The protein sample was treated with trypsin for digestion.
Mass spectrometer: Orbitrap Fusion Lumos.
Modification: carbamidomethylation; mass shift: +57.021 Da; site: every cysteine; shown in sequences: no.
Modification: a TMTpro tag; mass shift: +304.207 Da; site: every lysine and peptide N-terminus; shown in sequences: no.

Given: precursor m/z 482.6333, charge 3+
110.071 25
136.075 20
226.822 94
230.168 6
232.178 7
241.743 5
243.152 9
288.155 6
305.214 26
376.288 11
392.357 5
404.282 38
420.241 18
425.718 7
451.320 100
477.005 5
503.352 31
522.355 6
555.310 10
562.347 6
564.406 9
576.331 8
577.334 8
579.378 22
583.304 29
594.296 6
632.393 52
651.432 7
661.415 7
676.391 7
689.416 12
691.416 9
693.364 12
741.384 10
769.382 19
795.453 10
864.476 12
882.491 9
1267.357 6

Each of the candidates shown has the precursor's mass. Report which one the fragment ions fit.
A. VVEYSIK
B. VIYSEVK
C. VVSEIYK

A - VVEYSIK.

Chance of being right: 99%
Fragment assignments: y1 = 451.32, y2 = 564.41, y3 = 651.43, b1 = 404.28, b2 = 503.35, b3 = 632.39, b4 = 795.45, b5 = 882.49, b5-H2O = 864.48, a1 = 376.29, imm. Y = 136.08, tag ion = 305.21